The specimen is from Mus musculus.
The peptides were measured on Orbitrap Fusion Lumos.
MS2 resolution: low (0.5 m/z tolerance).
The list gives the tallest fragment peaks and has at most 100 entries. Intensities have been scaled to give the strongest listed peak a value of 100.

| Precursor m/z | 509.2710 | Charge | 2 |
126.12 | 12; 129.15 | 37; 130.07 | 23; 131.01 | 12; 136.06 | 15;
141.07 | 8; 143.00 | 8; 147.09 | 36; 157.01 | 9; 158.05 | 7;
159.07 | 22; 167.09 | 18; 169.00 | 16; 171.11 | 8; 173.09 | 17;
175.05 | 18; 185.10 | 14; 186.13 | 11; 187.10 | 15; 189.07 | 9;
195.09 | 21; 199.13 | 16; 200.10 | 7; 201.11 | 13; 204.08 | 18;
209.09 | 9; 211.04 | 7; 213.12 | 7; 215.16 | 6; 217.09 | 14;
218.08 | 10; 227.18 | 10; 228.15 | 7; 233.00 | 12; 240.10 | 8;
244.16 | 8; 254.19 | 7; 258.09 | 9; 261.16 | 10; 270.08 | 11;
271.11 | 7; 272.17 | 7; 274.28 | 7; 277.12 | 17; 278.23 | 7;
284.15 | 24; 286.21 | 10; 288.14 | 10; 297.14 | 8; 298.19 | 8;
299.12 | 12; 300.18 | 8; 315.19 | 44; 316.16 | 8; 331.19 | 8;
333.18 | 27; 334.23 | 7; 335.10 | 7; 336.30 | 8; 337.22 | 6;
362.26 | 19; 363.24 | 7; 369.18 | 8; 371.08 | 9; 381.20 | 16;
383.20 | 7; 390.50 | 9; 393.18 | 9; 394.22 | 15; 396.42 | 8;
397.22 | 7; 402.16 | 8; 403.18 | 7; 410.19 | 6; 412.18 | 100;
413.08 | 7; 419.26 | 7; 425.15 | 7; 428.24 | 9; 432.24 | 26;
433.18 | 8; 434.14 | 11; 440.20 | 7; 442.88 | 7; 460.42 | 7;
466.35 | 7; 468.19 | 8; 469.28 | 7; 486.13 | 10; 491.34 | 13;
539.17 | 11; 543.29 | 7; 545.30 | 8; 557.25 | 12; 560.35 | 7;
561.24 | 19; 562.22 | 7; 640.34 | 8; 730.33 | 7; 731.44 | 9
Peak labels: none made
Proposed peptides: unassigned